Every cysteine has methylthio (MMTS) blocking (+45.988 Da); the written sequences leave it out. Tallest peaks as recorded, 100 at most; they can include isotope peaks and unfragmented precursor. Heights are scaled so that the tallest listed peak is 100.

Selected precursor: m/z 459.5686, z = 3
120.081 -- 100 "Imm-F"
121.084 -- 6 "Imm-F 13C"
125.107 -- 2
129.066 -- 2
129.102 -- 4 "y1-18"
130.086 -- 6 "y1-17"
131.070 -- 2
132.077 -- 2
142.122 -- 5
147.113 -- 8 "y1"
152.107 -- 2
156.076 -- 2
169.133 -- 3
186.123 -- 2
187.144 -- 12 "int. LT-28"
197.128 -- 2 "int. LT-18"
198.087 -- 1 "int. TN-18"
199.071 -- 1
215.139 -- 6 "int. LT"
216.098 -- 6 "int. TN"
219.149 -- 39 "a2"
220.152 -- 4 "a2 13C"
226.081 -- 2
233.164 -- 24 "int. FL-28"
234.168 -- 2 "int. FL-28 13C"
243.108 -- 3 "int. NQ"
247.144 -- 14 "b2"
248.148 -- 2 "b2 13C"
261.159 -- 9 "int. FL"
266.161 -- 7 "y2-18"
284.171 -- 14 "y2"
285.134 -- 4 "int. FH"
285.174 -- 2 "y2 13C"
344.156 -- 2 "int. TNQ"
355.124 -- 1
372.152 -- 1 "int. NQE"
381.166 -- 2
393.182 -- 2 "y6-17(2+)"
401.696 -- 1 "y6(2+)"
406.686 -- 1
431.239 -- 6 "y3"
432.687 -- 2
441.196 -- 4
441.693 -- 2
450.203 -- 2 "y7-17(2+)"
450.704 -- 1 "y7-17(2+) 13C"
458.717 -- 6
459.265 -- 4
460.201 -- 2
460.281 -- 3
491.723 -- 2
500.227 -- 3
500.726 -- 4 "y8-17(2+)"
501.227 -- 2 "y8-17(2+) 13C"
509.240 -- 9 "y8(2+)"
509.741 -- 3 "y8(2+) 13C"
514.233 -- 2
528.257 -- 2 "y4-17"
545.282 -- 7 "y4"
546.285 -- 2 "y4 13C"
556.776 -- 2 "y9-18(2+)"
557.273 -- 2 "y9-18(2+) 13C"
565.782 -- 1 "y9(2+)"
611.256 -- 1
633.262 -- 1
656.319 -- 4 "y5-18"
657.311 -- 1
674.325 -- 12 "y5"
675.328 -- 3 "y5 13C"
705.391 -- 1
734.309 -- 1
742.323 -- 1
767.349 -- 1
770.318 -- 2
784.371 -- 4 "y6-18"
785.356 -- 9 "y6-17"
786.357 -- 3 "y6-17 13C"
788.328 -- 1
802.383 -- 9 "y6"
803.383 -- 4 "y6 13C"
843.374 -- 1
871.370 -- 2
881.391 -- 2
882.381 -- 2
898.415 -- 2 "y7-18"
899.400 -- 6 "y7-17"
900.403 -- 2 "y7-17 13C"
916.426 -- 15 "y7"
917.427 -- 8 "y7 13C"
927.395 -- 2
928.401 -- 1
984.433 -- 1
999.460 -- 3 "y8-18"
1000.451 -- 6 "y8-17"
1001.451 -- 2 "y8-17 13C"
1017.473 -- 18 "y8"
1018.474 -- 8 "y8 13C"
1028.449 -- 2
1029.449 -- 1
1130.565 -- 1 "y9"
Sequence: VFLTNQENFHK
Certainty: 0.99
Molecular formula: C63H93N17O18
Monoisotopic mass: 1375.6884 Da
Error: -3.2 ppm
Share of listed intensity explained: 83%
Backbone bonds with an ion: 9 of 10
Protein: Clathrin light chain (AXG93_3661s1410, A0A176VMV7)
Position in protein: 221-231
Precursor neutral mass: 1375.684 Da
Order not fixed by the main ion series: V1-F2

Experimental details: The sample material stems from Marchantia polymorpha. The protease used was trypsin. The fragmentation method was HCD, and the measurements were made on Orbitrap Exploris 480.